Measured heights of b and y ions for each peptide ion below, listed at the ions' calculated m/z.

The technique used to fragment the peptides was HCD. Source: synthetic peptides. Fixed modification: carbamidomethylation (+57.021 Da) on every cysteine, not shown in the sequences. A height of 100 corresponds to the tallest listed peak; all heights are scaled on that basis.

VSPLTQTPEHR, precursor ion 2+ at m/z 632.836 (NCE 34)
868.427:100 = y7
539.786:63 = y9(2+)
538.273:51 = y4
767.379:38 = y6
639.321:38 = y5
1078.564:33 = y9
981.511:22 = y8
312.178:21 = y2
175.119:17 = y1
434.717:13 = y7(2+)
583.302:12 = y10(2+)
187.108:9 = b2
491.259:5 = y8(2+)
1165.596:3 = y10
397.245:2 = b4
284.160:2 = b3
441.220:2 = y3

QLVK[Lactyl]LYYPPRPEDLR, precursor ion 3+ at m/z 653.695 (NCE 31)
653.333:100 = y10(2+)
288.203:23 = y2
532.273:8 = y4
979.532:7 = y8
175.119:7 = y1
809.933:5 = y12(2+)
315.166:5 = y5(2+)
859.467:5 = y13(2+)
709.875:4 = y11(2+)
490.270:4 = y8(2+)
341.218:4 = b3
571.801:3 = y9(2+)
242.150:2 = b2
202.119:2 = y3(2+)
541.334:2 = b4
916.009:1 = y14(2+)
393.217:1 = y6(2+)

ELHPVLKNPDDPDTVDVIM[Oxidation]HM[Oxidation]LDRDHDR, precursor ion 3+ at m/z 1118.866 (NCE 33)
477.246:100 = b4
576.314:69 = b5
689.398:64 = b6
175.119:27 = y1
243.134:10 = b2

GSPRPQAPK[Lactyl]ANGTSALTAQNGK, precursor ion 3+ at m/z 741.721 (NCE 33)
889.463:100 = b18(2+)
889.474:100 = y9
694.363:52 = b7
618.321:37 = y6
731.405:34 = y7
517.273:27 = y5
802.442:25 = y8
147.113:22 = y1
1047.543:18 = y11
991.524:18 = y19(2+)
318.177:17 = y3
1062.569:17 = b10
446.236:15 = y4
1233.633:13 = b12
623.326:12 = b6
242.114:10 = b3
145.061:8 = b2

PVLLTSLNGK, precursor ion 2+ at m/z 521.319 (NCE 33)
197.128:100 = b2
845.509:93 = y8
619.341:48 = y6
732.425:43 = y7
310.213:41 = b3
318.177:31 = y3
518.293:21 = y5
944.578:20 = y9
147.113:15 = y1
431.261:14 = y4
204.134:11 = y2
423.297:4 = b4

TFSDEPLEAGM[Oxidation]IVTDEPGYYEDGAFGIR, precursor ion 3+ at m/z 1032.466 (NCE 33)
1344.622:100 = y12
1027.484:60 = y9
620.352:53 = y6
672.815:45 = y12(2+)
864.421:36 = y8
1247.569:32 = y11
735.378:26 = y7
1190.548:19 = y10
1047.463:17 = b10
175.119:16 = y1
345.224:14 = y3
1689.739:12 = y15
492.293:11 = y4
1473.664:11 = y13
1588.691:11 = y14
249.123:10 = b2
919.404:8 = b8
990.441:8 = b9
580.225:6 = b5
790.362:5 = b7
1788.807:4 = y16
451.182:4 = b4
288.203:4 = y2
563.330:3 = y5
336.155:1 = b3

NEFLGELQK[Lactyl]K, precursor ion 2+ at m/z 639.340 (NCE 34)
774.436:100 = y6
244.093:76 = b2
391.161:73 = b3
887.520:60 = y7
1034.588:46 = y8
347.229:45 = y2
588.372:28 = y4
147.113:26 = y1
475.287:14 = y3
717.414:11 = y5
359.211:4 = y5(2+)

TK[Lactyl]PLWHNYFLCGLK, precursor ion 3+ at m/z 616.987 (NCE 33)
302.171:100 = b2
147.113:51 = y1
317.218:36 = y3
260.197:18 = y2
159.113:12 = y3(2+)

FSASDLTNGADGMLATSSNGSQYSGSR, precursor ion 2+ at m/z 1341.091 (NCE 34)
1230.535:100 = y12
1301.572:81 = y13
1602.718:56 = y16
1129.487:53 = y11
1414.656:46 = y14
841.380:46 = y8
1042.455:41 = y10
569.268:34 = y5
175.119:29 = y1
406.204:28 = y4
955.423:26 = y9
319.172:22 = y3
1717.745:20 = y17
784.358:18 = y7
235.108:17 = b2
1845.803:16 = y19
508.204:12 = b5
1545.696:12 = y15
262.151:9 = y2
697.326:9 = y6

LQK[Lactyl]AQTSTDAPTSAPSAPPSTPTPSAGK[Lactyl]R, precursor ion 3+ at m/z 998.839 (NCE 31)
634.336:100 = y12(2+)
1267.664:29 = y12
885.479:16 = y8
1522.786:13 = y15
641.362:9 = b5
1170.611:9 = y11
344.193:8 = y6(2+)
687.378:7 = y6
1116.553:7 = b10
442.266:7 = b3
761.897:7 = y15(2+)
585.809:6 = y11(2+)
175.119:5 = y1
669.854:5 = y13(2+)
513.303:5 = b4
503.294:4 = y4
523.262:3 = b9(2+)
788.426:3 = y7
1338.701:3 = y13
1045.516:2 = b9
1073.559:2 = y10
1401.686:2 = b13
736.865:1 = b14(2+)
493.767:1 = y9(2+)
742.409:1 = b6

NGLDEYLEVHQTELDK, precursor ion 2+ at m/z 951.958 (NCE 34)
870.432:100 = y7
147.113:84 = y1
1211.627:83 = y10
1098.543:78 = y9
262.140:77 = y2
969.500:65 = y8
605.314:50 = y5
733.373:44 = y6